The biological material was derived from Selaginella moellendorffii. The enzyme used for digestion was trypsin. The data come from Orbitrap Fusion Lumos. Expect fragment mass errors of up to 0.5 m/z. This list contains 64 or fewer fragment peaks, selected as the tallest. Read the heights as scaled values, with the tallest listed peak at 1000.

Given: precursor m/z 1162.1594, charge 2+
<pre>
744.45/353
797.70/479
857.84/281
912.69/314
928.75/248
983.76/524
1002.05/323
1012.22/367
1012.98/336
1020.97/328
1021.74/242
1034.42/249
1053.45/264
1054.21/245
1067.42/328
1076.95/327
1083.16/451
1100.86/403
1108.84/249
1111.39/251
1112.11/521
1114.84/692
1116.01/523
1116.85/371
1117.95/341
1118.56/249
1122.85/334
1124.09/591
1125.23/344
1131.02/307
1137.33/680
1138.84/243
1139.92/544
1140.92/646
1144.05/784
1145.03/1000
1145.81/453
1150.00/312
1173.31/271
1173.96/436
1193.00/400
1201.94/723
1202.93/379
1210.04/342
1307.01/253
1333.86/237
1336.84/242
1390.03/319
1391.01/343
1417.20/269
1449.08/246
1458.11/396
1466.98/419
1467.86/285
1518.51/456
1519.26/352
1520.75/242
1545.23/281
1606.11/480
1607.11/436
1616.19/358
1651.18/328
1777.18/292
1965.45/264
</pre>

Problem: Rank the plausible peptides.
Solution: SAPLLLIAEDVSGEALATLVVNK
Confidence: 0.99

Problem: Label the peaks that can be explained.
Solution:
m/z 1201.94: y12
m/z 1114.84: y11
m/z 1116.01: y11 13C
m/z 1466.98: b15
m/z 1202.93: y12 13C
m/z 1616.19: y16
m/z 744.45: y7
m/z 1122.85: b11
m/z 1651.18: b17
m/z 1467.86: b15 13C
m/z 1545.23: y15
m/z 857.84: y8
m/z 928.75: y9
m/z 1449.08: b15-H2O

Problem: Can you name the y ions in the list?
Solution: y7, y8, y9, y11, y12, y15 and y16.